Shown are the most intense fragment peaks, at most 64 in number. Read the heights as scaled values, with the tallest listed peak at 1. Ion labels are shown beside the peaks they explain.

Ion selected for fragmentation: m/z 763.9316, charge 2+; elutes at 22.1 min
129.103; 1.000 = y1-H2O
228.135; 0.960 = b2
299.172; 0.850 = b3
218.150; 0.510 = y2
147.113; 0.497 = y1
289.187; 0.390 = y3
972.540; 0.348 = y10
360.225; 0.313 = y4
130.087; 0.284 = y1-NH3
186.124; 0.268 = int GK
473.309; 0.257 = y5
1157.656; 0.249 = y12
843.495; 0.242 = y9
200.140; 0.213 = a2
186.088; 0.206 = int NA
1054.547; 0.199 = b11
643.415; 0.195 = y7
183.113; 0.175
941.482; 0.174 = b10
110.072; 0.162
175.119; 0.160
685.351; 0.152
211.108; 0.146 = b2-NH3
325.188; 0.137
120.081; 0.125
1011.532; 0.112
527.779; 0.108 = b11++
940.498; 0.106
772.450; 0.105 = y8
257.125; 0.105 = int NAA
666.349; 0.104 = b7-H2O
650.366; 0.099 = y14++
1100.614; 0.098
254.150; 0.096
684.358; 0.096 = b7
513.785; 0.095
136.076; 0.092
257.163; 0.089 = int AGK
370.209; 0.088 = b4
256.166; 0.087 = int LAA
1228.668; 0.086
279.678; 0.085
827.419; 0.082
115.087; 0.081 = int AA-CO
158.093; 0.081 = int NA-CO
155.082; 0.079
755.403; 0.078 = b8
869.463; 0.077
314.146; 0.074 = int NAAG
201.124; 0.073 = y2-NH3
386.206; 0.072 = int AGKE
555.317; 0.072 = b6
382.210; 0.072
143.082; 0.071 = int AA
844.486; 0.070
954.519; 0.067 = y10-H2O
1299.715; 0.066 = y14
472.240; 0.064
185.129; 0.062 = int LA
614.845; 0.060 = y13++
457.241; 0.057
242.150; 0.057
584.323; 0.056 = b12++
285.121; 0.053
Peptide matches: {"LNAAGKEAEGILAAAK": "99%"}
Molecular formula: C66H115N19O22 | Precursor mass error: +1.5 ppm | Matched intensity: 80% | Taxon: Nitrospira moscoviensis | Neutral mass: 1525.849 Da

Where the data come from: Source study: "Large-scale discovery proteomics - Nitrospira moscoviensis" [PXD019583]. The sample analysed here came from Nitrospira moscoviensis. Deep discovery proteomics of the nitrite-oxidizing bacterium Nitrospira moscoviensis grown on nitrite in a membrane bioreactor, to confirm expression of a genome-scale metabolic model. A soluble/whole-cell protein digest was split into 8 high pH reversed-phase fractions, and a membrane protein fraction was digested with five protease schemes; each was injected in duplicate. The sample: strain: M-1; genome: NZ_CP011801.1; material: cells; medium: NOB mineral salts medium with nitrite; setting: membrane bioreactor, steady state; extract: membrane protein fraction (DDM solubilised). Protease used: trypsin. For these measurements the instrument was Q Exactive.